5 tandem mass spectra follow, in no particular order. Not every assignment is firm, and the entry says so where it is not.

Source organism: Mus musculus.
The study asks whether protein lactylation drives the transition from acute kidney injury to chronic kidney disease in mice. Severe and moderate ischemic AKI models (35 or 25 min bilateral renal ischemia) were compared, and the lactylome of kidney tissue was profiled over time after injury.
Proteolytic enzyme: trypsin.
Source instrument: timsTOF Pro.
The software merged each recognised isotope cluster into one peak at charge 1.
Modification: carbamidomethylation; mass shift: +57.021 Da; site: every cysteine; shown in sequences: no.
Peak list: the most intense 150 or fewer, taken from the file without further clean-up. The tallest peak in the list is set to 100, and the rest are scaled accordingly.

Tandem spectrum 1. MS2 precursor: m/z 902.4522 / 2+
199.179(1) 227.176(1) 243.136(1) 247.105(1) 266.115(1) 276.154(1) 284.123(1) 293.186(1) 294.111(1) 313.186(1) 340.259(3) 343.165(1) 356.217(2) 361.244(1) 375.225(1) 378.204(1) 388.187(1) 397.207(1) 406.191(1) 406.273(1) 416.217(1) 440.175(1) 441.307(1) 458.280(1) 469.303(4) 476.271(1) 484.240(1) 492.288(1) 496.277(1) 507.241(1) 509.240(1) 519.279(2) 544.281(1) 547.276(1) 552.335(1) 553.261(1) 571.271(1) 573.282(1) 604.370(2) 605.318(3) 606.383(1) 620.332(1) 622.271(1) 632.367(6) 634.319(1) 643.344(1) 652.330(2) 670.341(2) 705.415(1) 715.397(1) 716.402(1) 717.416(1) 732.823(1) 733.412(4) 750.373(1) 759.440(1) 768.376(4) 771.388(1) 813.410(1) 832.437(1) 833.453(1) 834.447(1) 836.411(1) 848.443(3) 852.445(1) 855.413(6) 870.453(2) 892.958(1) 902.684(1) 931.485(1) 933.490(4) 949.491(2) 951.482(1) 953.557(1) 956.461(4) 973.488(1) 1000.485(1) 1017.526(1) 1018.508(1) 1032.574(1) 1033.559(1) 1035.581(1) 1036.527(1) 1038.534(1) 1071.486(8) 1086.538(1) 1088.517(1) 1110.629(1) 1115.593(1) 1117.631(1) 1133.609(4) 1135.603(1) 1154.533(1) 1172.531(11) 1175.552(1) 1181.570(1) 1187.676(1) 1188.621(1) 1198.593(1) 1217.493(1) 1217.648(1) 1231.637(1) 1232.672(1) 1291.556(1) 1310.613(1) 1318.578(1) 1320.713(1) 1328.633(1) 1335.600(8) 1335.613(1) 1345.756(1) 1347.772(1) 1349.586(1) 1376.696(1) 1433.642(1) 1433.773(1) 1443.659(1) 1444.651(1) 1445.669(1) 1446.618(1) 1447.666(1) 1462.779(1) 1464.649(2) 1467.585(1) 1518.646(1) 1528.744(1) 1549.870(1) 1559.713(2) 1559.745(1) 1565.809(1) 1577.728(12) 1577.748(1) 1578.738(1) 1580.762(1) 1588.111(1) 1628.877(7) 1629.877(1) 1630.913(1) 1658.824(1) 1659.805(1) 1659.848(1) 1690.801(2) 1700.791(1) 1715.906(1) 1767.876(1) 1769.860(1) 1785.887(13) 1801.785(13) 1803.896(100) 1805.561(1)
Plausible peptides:
1) LLLEYTDTSYEDK(+86.04)K (prob. 0.90)
Interpreted peaks: y2 (361.244), y3 (476.271), y4 (605.318), y5 (768.376), y6 (855.413), y7 (956.461), y8 (1071.486), y9 (1172.531), y10 (1335.600), y11 (1464.649), y11 2+ (732.823), y12 (1577.728), y13 (1690.801), b2 (227.176), b3 (340.259), b4 (469.303), b5 (632.367), b6 (733.412), b7 (848.443), b8 (949.491), b9 (1036.527), b11 (1328.633), b12 (1443.659), y5-H2O (750.373), y9-H2O (1154.533), y10-NH3 (1318.578), y11-H2O (1446.618), y12-H2O (1559.713), b6-H2O (715.397), b8-H2O (931.485), b9-H2O (1018.508), b10-H2O (1181.570), b11-H2O (1310.613), a2 (199.179), a4 (441.307), a5 (604.370), a6 (705.415), prec (1803.896), int(LLE) (356.217), int(LLEY) (519.279), int(YEDK(+86.04)) (622.271), b12 M+1 (1444.651), y12 M+1 (1578.738)

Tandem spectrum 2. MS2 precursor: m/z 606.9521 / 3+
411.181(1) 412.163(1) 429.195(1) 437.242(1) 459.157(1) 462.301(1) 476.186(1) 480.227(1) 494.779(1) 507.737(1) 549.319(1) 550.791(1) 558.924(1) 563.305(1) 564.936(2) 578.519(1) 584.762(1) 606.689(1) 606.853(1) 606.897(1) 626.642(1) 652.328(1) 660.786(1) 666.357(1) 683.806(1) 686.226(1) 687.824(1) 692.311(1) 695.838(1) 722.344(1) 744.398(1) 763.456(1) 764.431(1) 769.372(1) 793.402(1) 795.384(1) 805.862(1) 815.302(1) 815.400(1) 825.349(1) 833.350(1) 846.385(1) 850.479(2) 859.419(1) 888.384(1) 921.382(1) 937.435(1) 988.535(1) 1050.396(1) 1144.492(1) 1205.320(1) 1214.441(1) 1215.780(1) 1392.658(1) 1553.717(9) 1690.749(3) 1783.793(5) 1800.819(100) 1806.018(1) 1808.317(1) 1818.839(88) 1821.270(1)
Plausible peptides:
1) QHYNCEHSK(+86.04)INFR (prob. 0.40)
Interpreted peaks: y4 (549.319), y5 (763.456), y6 (850.479), y10 2+ (695.838), y11 (1553.717), y12 (1690.749), b3 (429.195), b10 2+ (692.311), b3-H2O (411.181), b3-NH3 (412.163), b5-NH3 (686.226), b7-H2O 2+ (476.186), b10-NH3 2+ (683.806), prec (1818.839)

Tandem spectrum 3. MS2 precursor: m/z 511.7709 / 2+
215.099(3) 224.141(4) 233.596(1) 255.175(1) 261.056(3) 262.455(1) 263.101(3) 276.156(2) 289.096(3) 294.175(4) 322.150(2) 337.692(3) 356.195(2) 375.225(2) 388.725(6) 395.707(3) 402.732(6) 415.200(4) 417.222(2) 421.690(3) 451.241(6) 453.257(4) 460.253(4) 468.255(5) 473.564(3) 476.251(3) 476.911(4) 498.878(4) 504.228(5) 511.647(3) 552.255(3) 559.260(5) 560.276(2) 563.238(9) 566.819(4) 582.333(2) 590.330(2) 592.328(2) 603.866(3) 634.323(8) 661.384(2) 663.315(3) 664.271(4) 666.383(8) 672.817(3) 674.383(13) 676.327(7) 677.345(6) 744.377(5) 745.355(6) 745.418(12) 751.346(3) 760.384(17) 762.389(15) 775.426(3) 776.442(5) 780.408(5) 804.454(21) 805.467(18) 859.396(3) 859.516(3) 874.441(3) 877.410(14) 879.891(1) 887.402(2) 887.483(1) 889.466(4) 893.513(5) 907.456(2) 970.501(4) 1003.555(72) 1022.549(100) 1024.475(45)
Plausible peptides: no peptide assigned

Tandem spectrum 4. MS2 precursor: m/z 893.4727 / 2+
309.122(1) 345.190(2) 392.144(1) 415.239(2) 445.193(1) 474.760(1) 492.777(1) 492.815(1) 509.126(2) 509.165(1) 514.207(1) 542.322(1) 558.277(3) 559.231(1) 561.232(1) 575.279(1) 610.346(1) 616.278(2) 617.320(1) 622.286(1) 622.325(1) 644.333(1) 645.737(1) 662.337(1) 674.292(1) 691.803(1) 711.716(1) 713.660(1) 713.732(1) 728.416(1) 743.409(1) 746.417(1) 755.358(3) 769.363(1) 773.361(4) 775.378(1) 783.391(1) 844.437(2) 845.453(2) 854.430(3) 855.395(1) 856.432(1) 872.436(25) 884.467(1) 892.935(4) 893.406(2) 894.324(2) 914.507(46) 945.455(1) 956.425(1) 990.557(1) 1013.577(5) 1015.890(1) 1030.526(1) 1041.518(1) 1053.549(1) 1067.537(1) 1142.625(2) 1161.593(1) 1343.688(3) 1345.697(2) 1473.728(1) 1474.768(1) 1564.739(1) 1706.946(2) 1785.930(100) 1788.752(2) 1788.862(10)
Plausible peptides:
1) VK(+86.04)EDSQVPATQTLQR (prob. 0.35)
Interpreted peaks: y6 (746.417), y8 (914.507), y9 (1013.577), y12 (1343.688), b4 (558.277), b6 (773.361), b7 (872.436), b6-H2O (755.358), b7-H2O (854.430), a7 (844.437), prec-H2O 2+ (884.467), prec (1785.930)

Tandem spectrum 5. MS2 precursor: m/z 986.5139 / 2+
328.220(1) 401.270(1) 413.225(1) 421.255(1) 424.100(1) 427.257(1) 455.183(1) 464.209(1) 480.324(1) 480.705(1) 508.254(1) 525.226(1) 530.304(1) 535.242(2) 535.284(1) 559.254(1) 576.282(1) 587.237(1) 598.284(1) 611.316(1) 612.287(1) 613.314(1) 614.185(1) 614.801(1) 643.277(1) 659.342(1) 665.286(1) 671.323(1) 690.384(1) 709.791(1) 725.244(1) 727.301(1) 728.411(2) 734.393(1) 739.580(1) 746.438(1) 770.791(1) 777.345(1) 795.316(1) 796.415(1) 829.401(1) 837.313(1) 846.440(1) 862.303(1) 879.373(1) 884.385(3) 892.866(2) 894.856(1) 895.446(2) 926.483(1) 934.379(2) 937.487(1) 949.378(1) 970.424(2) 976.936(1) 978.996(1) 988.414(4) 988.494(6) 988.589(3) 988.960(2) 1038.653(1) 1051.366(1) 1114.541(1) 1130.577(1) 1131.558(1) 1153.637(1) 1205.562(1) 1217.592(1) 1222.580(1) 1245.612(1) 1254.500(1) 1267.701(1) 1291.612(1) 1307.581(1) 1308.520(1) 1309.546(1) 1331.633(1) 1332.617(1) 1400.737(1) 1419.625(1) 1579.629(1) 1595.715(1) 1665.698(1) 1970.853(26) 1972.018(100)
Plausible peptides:
1) LAELK(+86.04)SNPTLNEYHTR (prob. 0.35)
Interpreted peaks: y3 (413.225), y4 (576.282), y9 (1130.577), y11 (1331.633), b4 (427.257), b6 (728.411), b10 (1153.637), b11 (1267.701), y4-NH3 (559.254), y8-H2O 2+ (508.254), prec (1972.018)